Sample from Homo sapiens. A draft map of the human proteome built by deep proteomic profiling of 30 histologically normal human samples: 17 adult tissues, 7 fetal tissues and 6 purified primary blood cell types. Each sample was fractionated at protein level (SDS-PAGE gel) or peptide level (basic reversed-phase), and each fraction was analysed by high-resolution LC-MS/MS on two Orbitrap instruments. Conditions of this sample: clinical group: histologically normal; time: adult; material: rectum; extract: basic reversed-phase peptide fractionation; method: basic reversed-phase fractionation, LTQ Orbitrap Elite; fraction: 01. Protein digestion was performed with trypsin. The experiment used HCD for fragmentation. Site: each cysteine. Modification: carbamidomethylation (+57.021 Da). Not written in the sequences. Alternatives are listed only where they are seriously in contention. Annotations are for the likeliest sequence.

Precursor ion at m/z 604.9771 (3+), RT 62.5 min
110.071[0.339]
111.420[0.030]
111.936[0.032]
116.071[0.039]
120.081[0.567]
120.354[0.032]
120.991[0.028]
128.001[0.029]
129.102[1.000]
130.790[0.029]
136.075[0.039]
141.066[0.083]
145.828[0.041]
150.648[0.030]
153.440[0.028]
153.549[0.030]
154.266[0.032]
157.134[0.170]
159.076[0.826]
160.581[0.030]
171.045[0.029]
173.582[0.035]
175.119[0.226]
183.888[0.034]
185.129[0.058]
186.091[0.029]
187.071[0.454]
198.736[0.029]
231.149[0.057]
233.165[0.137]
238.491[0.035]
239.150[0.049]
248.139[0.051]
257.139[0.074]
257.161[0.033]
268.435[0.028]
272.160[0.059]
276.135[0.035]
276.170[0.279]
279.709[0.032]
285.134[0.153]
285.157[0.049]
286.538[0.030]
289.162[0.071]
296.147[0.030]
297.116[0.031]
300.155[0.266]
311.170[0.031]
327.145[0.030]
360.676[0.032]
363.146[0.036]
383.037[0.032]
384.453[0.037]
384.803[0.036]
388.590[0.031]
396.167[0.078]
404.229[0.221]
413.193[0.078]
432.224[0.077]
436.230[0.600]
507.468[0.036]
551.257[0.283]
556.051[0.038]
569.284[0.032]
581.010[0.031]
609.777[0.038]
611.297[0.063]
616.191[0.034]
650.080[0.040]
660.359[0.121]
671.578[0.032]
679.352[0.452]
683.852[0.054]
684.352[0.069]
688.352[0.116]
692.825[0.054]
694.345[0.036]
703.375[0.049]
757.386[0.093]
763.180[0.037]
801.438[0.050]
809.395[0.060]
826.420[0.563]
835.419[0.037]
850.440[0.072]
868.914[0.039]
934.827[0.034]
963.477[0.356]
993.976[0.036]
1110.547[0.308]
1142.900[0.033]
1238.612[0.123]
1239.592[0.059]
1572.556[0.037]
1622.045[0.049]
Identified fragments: 110.071 -> Imm-H, 120.081 -> Imm-F, 157.134 -> internal-AI-CO, 159.076 -> a2, 175.119 -> y1, 185.129 -> internal-AI, 187.071 -> b2, 257.139 -> internal-FH-CO, 257.161 -> internal-KQ, 272.160 -> a3, 276.135 -> y4^2, 276.170 -> internal-FK, 285.134 -> internal-FH, 289.162 -> y2, 300.155 -> b3, 404.229 -> internal-FKQ, 413.193 -> internal-QFH, 436.230 -> y3, 551.257 -> y4, 611.297 -> y9-NH3^2, 679.352 -> y5, 683.852 -> y10^2, 684.352 -> y10^2+i, 703.375 -> b6, 757.386 -> y11^2, 809.395 -> y6-NH3, 826.420 -> y6, 850.440 -> b7, 963.477 -> y7, 1110.547 -> y8, 1238.612 -> y9
Candidate: DAIFKQFHFKDFNR
Estimated probability: 99%
Calculated mass: 1811.9107 Da; Error: -0.7 ppm; Share of listed intensity explained: 66%; Bond coverage: 12 of 13